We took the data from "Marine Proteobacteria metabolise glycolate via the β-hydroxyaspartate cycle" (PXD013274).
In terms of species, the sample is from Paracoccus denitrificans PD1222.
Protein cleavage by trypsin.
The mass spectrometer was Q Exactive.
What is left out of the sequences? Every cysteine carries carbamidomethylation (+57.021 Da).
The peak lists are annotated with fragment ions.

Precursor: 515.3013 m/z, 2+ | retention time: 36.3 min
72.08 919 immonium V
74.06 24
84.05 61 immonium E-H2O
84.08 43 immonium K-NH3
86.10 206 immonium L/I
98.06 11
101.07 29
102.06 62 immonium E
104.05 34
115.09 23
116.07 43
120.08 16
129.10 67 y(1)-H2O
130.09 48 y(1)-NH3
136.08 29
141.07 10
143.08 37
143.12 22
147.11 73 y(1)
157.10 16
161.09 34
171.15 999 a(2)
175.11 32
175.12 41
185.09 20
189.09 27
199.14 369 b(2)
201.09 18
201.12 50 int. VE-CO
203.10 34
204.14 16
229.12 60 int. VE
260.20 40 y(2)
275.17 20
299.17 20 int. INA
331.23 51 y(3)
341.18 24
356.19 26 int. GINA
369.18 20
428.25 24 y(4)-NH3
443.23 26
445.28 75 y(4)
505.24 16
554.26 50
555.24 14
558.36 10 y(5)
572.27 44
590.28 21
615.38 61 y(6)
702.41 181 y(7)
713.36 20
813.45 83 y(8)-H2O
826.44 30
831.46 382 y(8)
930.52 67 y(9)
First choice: VVESGINALK
Posterior probability: 0.99
Molecular formula: C45H80N12O15; Calculated monoisotopic mass: 1028.5866 Da; Share of listed intensity explained: 83%; Bond coverage: 9 of 9; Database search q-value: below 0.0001; Source protein: Glutamate synthase [NADPH] large chain (Pden_0488, A1AZA6); Position in protein: 51-60; Precursor neutral mass: 1028.588 Da; Residues the ladder does not order: none